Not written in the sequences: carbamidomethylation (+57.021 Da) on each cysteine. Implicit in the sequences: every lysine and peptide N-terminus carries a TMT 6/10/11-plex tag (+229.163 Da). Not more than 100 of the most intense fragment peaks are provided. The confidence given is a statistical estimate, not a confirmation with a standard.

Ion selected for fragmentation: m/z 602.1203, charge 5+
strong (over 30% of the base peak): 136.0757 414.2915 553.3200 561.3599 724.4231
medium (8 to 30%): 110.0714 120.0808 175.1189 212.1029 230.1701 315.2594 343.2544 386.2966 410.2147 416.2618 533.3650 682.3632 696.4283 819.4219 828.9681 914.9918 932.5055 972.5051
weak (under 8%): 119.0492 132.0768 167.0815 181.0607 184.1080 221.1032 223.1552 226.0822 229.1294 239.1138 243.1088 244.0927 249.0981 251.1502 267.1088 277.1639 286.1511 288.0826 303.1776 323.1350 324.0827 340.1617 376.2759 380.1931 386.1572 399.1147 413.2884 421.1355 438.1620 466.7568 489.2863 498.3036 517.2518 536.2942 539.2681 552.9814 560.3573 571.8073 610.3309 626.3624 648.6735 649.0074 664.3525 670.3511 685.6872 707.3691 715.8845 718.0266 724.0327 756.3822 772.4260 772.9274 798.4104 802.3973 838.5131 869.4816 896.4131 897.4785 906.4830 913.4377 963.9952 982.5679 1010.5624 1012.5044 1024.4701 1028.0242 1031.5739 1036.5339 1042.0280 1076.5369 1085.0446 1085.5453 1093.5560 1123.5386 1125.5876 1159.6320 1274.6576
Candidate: LAFYPNQDGDILRDQVLHEHIQR
Probability: 99%
Could also be: none
Elemental formula: C131[13C]4H209N38[15N]O39 | Calculated mass: 3005.5674 Da | Share of listed intensity explained: 88% | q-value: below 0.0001 | Species: Mus musculus | Residues the ladder does not order: G9-D10
Fragment annotation:
y1+ 175.1189
y2+ 303.1776
y3+ 416.2618
y4+ 553.3200
y4++ 277.1639
y5+ 682.3632
y6+ 819.4219
y6++ 410.2147
y7+ 932.5055
y7++ 466.7568
y8+ 1031.5739
y9+ 1159.6320
y10+ 1274.6576
y11++ 715.8845
y12++ 772.4260
y13++ 828.9681
y13+++ 552.9814
y15++ 914.9918
y15+++ 610.3309
y16++ 972.5051
y16+++ 648.6735
y17++ 1036.5339
y18++ 1093.5560
b1+ 343.2544
b2+ 414.2915
b3+ 561.3599
b4+ 724.4231
y2-NH3+ 286.1511
y4-NH3+ 536.2942
y5-H2O+ 664.3525
y6-NH3+ 802.3973
y9-NH3++ 571.8073
y11-NH3++ 707.3691
y15-NH3++ 906.4830
y16-NH3++ 963.9952
y17-NH3++ 1028.0242
y18-NH3++ 1085.0446
a1+ 315.2594
a2+ 386.2966
a3+ 533.3650
a4+ 696.4283
int. PN-CO 184.1080
int. PN 212.1029
int. LH-CO 223.1552
int. HE-CO 239.1138
int. NQ 243.1088
int. QD 244.0927
int. HE-H2O 249.0981
int. LH 251.1502
int. HE 267.1088
int. DGD 288.0826
int. PNQ 340.1617
int. LHE 380.1931
int. DILR 498.3036
int. LHEH 517.2518
imm H 110.0714
imm F 120.0808
imm Y 136.0757
whole tag 230.1701
y16+++ isotope 649.0074
y12++ isotope 772.9274
y18-NH3++ isotope 1085.5453

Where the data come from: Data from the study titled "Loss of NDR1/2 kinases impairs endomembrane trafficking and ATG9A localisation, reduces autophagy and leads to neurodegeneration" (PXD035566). Sample source (organism): Mus musculus. Conditions of this sample: strain: C57BL/6J background; material: hippocampus; time: postnatal day 20; extract: total proteome (phospho-enrichment flow-through), high-pH reversed-phase fraction; tmt mix: 5 control and 5 Ndr1/2 double knockout hippocampi; fraction: high-pH fraction 4. Protease: trypsin. Spectra from Orbitrap Eclipse, fragmentation method HCD.